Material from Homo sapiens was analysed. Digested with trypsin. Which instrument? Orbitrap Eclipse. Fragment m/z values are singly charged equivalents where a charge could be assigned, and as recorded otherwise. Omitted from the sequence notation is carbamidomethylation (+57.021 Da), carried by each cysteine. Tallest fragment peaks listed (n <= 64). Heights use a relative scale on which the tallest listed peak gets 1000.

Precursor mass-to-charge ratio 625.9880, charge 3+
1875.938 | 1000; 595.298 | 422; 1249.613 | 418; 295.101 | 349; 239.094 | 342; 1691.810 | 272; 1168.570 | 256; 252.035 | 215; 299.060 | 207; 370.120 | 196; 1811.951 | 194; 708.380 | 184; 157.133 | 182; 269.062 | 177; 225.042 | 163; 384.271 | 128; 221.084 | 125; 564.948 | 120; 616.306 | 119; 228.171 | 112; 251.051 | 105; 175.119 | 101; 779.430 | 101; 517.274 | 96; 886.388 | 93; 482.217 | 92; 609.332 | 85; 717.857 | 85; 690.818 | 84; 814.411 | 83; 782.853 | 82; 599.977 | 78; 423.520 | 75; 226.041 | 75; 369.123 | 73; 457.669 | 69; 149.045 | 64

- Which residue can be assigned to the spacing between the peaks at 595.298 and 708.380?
  The peaks are 113.082 apart, matching leucine or isoleucine (L/I) with residue mass 113.084.

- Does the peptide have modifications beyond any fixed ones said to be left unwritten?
  Yes. Modification entry: oxidation on M7.

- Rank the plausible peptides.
  AIKEHKM[+15.9949]DQAIIFCR
Conf.: almost certain
Close rivals: none close

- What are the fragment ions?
  157.133 (a2); 175.119 (y1); 482.217 (y3); 595.298 (y4); 708.380 (y5); 717.857 (y11²⁺); 779.430 (y6); 1168.570 (b10); 1691.810 (y13); 1875.938 (parent)

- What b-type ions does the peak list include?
  b10.

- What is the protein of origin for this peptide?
  ATP-dependent RNA helicase DDX1 (DDX1, Q92499), residues 500 to 514.

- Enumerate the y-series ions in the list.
  y1, y3, y4, y5, y6, y11 and y13.

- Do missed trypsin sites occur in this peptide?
  2, after K3 and K6.